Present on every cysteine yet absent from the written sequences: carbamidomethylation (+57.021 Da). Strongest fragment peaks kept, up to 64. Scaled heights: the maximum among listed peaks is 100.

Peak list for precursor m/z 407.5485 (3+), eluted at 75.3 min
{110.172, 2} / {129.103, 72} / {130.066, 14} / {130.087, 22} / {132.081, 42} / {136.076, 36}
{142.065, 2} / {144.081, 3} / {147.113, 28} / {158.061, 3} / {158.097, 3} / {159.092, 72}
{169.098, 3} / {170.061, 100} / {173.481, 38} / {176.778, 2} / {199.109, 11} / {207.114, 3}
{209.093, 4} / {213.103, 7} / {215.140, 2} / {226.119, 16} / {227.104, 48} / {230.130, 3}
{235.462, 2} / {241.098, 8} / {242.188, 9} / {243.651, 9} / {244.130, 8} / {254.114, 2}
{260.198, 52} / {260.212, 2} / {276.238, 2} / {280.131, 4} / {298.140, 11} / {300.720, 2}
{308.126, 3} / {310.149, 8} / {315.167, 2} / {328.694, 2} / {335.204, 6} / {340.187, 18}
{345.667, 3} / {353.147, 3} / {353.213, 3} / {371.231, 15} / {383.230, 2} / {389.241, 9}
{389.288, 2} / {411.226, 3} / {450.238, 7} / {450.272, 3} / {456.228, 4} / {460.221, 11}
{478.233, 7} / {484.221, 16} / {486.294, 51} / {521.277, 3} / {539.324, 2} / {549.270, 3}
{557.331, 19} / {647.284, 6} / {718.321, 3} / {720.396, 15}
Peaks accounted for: {"y1": 147.113, "y2": 260.198, "y3": 389.241, "y4": 486.294, "y4++": 243.651, "y5": 557.331, "y6": 720.396, "y1-H2O": 129.103, "y1-NH3": 130.087, "y2-H2O": 242.188, "y3-H2O": 371.231, "y5-H2O": 539.324, "b4-NH3": 484.221, "b5-NH3": 647.284, "b6-NH3": 718.321, "a2": 230.130, "internal-AP": 169.098, "internal-PE-CO": 199.109, "internal-PE-H2O": 209.093, "internal-PE": 227.104, "internal-DK": 244.130, "internal-APE-H2O": 280.131, "internal-APE": 298.140, "internal-ADK": 315.167, "internal-PEL": 340.187, "internal-APEL": 411.226, "internal-ADKY": 478.233, "imm Y": 136.076, "imm W": 159.092}
Top candidate: WADKYAPELK
Confidence: 99%
Modifications: none
Molecular formula: C58H85N13O16
Calculated mass: 1219.6237 Da
Backbone bonds with an ion: 6 of 9
From protein: Adenylyl-sulphate reductase, alpha subunit (aprA, Q72DT2)
Organism: Nitratidesulfovibrio vulgaris
Observed mass: 1219.624 Da
Residues the ladder does not order: W1-K4

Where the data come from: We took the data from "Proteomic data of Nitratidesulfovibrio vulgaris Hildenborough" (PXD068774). Species sampled: Nitratidesulfovibrio vulgaris str. Hildenborough. Recorded for this sample: strain: Hildenborough DSM 644; material: whole cell pellet; treatment: no sulfamethoxazole; dose: 0 µM; medium: hydrogen, acetate, sulfate; time: day 31, late stationary phase; extract: tryptic digest of crude extract. The sample was digested using trypsin. The spectra come from Orbitrap Fusion, and fragmentation was by HCD.